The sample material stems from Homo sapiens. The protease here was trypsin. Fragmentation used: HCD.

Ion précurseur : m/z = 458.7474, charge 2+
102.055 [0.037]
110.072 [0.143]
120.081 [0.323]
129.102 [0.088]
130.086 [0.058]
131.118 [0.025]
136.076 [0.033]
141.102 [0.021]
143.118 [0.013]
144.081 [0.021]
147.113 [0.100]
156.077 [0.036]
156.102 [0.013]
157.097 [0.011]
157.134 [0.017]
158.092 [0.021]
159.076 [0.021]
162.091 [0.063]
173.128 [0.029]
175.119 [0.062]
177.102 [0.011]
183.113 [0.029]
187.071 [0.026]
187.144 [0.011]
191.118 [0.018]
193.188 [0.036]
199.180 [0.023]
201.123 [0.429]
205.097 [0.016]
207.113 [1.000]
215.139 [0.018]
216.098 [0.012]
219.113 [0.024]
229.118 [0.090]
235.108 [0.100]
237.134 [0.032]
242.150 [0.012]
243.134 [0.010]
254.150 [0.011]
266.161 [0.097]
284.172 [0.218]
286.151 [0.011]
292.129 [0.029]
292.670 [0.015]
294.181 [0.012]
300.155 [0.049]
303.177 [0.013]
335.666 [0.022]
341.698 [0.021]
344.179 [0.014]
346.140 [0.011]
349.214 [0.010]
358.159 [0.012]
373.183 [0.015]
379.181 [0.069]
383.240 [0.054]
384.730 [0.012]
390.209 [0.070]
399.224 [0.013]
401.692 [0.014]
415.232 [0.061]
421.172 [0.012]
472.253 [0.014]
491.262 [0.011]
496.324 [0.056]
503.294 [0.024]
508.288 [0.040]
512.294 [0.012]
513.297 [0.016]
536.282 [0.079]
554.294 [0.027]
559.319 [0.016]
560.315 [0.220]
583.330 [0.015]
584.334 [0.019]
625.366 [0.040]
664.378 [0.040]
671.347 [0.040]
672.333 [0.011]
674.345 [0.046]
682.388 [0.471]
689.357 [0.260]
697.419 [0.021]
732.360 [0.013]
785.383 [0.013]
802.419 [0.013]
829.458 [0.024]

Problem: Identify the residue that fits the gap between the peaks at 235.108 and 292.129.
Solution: The interval measures 57.021 and matches glycine (G), residue mass 57.021.

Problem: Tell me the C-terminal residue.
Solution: Lysine (K)

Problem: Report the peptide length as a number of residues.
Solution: 8 amino acid residues.

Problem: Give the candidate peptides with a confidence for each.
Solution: SFGELVHK
Chance of being right: 0.99

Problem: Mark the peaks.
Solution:
- imm(E), 102.06
- imm(H), 110.07
- imm(F), 120.08
- y1-H2O, 129.10
- y1-NH3, 130.09
- y1, 147.11
- internal GE-CO, 159.08
- internal FG-CO, 177.10
- internal GE, 187.07
- internal FG, 205.10
- a2, 207.11
- internal EL-CO, 215.14
- b2, 235.11
- internal VH, 237.13
- internal EL, 243.13
- y2-H2O, 266.16
- y2, 284.17
- b3, 292.13
- internal GEL, 300.16
- y6++, 341.70
- y3, 383.24
- internal GELV, 399.22
- y7++, 415.23
- b4, 421.17
- y4, 496.32
- y5, 625.37
- y6-H2O, 664.38
- y6, 682.39
- y7, 829.46

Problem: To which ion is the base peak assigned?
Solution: m/z 207.113 is a2: the first 2 residues (SF), charge 1+, minus CO.

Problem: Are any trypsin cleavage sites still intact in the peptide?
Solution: None.

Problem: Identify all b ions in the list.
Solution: b2, b3 and b4.

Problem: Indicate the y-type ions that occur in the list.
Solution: y1, y2, y3, y4, y5, y6 and y7.